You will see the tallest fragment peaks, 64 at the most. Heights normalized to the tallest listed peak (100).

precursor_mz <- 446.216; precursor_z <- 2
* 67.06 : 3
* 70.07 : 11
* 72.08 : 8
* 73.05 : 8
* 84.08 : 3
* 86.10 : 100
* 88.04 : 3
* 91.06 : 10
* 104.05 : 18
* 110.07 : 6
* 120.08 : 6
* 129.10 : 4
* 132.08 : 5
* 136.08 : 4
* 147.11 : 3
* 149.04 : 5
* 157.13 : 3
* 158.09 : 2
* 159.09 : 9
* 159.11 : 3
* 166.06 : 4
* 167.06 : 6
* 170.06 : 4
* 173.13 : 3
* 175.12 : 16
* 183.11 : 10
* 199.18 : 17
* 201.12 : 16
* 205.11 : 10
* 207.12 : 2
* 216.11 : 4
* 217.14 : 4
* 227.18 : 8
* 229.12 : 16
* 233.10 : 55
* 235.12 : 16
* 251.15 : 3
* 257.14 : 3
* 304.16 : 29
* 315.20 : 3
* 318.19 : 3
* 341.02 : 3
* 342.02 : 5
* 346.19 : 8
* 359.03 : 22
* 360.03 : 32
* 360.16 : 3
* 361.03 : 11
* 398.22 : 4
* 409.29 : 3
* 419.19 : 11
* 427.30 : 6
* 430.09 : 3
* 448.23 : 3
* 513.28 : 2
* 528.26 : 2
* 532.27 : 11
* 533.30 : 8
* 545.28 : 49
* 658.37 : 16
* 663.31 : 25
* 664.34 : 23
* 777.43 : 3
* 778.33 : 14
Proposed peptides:
1) LDMLDER, probability 99%
Chemical formula: C36H62N10O14S
Intensity explained: 35%
Bonds covered: 5 of 6
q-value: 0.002
Neutral mass: 890.417 Da
Residues whose order the peaks leave open: L1-D2
Fragment assignments:
  175.12 y1
  304.16 y2
  419.19 y3
  532.27 y4
  663.31 y5
  229.12 b2
  360.16 b3
  158.09 y1-17
  201.12 a2
  86.10 Imm-L/I
  88.04 Imm-D
  104.05 Imm-M

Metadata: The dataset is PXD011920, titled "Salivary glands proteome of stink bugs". Conditions of this sample: material: salivary glands (mature females); extract: soluble protein, trypsin digest. The enzyme used for digestion was trypsin. The experiment used Q Exactive Plus as its mass spectrometer.